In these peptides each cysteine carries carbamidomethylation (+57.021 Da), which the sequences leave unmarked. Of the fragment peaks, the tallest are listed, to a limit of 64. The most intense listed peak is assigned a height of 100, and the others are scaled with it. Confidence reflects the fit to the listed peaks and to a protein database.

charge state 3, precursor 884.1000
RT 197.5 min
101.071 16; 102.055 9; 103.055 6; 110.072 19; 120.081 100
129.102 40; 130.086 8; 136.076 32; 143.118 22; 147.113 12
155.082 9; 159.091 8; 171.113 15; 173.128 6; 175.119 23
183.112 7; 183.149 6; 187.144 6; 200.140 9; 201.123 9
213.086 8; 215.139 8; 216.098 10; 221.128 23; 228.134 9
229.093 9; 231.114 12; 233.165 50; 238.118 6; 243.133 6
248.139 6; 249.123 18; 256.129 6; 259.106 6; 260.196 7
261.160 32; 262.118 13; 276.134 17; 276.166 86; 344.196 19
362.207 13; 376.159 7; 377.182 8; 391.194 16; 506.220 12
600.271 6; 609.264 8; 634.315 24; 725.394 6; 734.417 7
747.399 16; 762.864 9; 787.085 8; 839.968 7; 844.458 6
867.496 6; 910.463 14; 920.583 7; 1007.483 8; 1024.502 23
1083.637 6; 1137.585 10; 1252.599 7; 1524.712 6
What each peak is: imm. F 120.081, y2 276.166, a2 233.165, b2 261.160, imm. Y 136.076, y5 634.315, y8 1024.502, int FT-28 221.128, y1 175.119, int LG-28 143.118, b3-18 344.196, int FT 249.123, int FQ 276.134, y3 391.194, y6 747.399, imm. Q 101.071, int LG 171.113, y7 910.463, b3 362.207, y4 506.220, int FT-18 231.114, int NT 216.098, y9 1137.585, int NL 228.134, int NL-28 200.140, y13^2 762.864, y17^2 1007.483, int TFQ 377.182, y10 1252.599, int FQ-28 248.139, y13 1524.712
Matches:
#1 LFTFQFN(deam)NLGNTDINYIKDDTR | tentative
#2 LFTFQFNN(deam)LGNTDINYIKDDTR | tentative
#3 LFTFQ(deam)FNNLGNTDINYIKDDTR | speculative
The peaks do not settle the modification site.
From protein: Ubiquitin carboxyl-terminal hydrolase 15 (USP15, Q9Y4E8); Measured neutral mass: 2649.278 Da

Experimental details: Taxon: Homo sapiens. Sample conditions: material: primary fibroblasts; treatment: untreated control; extract: cytoplasmic fraction; method: LC-MS/MS data-dependent, Q Exactive, label-free. The digesting enzyme was trypsin. Fragmentation mode: HCD.